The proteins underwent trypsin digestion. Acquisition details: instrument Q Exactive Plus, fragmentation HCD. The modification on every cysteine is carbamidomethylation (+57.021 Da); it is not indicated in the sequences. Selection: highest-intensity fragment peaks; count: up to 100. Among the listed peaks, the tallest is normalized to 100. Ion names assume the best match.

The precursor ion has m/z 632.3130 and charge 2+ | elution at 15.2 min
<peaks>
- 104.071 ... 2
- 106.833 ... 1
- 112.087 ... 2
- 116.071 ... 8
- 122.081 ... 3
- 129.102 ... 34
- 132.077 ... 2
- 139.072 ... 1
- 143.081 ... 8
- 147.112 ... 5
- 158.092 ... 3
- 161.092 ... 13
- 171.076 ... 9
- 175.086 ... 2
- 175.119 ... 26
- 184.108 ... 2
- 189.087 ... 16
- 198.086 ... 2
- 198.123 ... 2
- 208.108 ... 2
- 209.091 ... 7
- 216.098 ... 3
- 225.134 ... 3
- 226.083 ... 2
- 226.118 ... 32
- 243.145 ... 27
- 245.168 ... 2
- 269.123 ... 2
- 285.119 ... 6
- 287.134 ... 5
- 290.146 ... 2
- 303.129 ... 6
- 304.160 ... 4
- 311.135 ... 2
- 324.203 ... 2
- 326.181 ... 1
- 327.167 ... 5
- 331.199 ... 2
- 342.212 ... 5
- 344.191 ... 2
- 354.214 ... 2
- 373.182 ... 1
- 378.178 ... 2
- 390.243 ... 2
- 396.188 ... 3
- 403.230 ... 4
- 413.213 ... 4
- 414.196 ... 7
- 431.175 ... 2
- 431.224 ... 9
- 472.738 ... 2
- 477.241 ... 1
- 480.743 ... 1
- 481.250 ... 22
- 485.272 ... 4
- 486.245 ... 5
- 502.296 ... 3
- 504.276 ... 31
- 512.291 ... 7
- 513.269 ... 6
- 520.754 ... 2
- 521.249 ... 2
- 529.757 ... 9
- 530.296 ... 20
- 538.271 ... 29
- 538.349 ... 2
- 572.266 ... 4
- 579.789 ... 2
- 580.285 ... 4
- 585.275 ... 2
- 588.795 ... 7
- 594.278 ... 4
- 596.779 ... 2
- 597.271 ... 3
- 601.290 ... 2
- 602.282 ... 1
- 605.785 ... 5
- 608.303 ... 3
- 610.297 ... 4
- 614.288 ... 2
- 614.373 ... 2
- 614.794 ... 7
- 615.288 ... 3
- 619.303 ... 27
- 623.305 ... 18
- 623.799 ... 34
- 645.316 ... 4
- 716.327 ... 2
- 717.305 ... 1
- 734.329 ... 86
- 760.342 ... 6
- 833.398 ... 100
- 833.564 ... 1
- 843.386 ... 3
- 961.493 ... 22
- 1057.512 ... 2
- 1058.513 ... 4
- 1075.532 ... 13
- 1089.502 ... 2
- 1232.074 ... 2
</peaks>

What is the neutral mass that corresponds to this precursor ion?
Subtract 1.00728 from the m/z and multiply the result by 2: 1262.611 Da.

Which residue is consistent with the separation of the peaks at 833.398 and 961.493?
Taking the difference yields 128.095, in agreement with lysine (K), residue mass 128.095.

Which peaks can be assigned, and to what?
y(1) +R at 175.12, y(2) +E at 304.16, y(3) +V at 403.23, y(4) +T at 504.28, y(5) +D at 619.30, y(6) +D at 734.33, y(7) +V at 833.40, y(8) +K at 961.49, y(8)(2+) at 481.25, y(9) +N at 1075.53, y(9)(2+) at 538.27, y(10)(2+) +T at 588.80, b(2) +ST at 189.09, b(3) +N at 303.13, b(4) +K at 431.22, b(5) +V at 530.30, b(6) +D at 645.32, b(7) +D at 760.34, b(10) +TVE at 1089.50, y(1)-NH3 at 158.09, y(2)-NH3 at 287.13, y(5)-H2O at 601.29, y(5)-NH3 at 602.28, y(6)-NH3 at 717.31, y(8)-NH3(2+) at 472.74, y(9)-NH3 at 1058.51, y(9)-NH3(2+) at 529.76, y(10)-H2O(2+) at 579.79, y(10)-NH3(2+) at 580.29, b(2)-H2O at 171.08, b(3)-H2O at 285.12, b(4)-H2O at 413.21, b(4)-NH3 at 414.20, b(5)-NH3 at 513.27, b(8)-H2O at 843.39, a(2) at 161.09, a(5) at 502.30, precursor-H2O(2+) at 623.31, precursor-NH3(2+) at 623.80, int(TN-H2O) at 198.09, int(TN) at 216.10, int(NK) at 243.15, int(TNK-H2O) at 326.18, int(NKV) at 342.21, int(TNK) at 344.19, int(VDDT) at 431.18, immonium R-NH3 at 112.09

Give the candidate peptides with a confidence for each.
1. STNKVDDTVER (confident, 99%)

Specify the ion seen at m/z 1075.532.
Assignment for m/z 1075.532: y(9), i.e. the last 9 residues (NKVDDTVER), charge 1+.

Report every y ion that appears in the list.
y1, y2, y3, y4, y5, y6, y7, y8, y9 and y10.

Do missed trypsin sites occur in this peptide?
Count: 1. Location: after K4.